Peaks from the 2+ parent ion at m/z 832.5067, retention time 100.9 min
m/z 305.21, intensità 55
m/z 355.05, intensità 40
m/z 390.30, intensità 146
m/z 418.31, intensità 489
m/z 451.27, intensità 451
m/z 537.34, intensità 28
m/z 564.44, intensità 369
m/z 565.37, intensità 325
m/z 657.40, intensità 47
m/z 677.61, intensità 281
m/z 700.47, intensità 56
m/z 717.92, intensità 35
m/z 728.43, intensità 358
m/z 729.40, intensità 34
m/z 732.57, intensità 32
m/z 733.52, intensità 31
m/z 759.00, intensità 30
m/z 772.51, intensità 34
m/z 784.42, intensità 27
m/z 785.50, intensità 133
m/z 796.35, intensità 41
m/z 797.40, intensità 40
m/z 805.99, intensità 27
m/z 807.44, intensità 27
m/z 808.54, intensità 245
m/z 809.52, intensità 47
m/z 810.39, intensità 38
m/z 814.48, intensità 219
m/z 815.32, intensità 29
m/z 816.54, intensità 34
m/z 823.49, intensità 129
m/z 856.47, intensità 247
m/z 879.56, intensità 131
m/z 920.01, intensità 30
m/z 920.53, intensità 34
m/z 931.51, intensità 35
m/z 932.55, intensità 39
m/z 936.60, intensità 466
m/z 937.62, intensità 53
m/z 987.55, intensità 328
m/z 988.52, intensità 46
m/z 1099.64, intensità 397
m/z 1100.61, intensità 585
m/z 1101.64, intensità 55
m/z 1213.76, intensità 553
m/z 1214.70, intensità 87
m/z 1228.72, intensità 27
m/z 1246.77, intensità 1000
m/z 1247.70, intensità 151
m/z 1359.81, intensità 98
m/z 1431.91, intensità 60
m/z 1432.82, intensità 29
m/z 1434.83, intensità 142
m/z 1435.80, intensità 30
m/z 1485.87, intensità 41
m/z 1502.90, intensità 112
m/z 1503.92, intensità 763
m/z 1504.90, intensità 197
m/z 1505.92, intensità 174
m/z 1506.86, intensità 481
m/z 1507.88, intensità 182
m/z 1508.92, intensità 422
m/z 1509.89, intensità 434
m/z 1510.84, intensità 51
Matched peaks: 451.27 = y1, 564.44 = y2, 677.61 = y3, 808.54 = y4, 879.56 = y5, 936.60 = y6, 1099.64 = y7, 1246.77 = y8, 418.31 = b1, 728.43 = b3, 785.50 = b4, 856.47 = b5, 987.55 = b6, 1100.61 = b7, 1213.76 = b8, 1228.72 = y8-H2O, 390.30 = a1, 537.34 = a2, 700.47 = a3, 823.49 = precursor-H2O^2, 729.40 = b3 M+1, 809.52 = y4 M+1, 937.62 = y6 M+1, 988.52 = b6 M+1, 1101.64 = b7 M+1, 1214.70 = b8 M+1, 1247.70 = y8 M+1
Candidate sequences:
- [TMTpro]-IFYGAMLLK[TMTpro] - firm, 99%
Formula: C68[13C]14H132N12[15N]4O17S
Calculated monoisotopic mass: 1663.0028 Da
Bonds covered: 8 of 8
Species: Streptomyces formicae
Measured neutral mass: 1662.999 Da
Residues whose order the peaks leave open: none

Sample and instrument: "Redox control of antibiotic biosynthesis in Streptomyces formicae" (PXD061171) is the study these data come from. Sampled organism(s): Streptomyces formicae. Experimental condition: material: whole-cell biomass; medium: SFM agar; time: 5 days growth. The proteins underwent trypsin digestion. Mass spectrometer: Orbitrap Eclipse. Fragmentation method: CID. Low-resolution MS/MS; allow 0.5 m/z on fragment masses.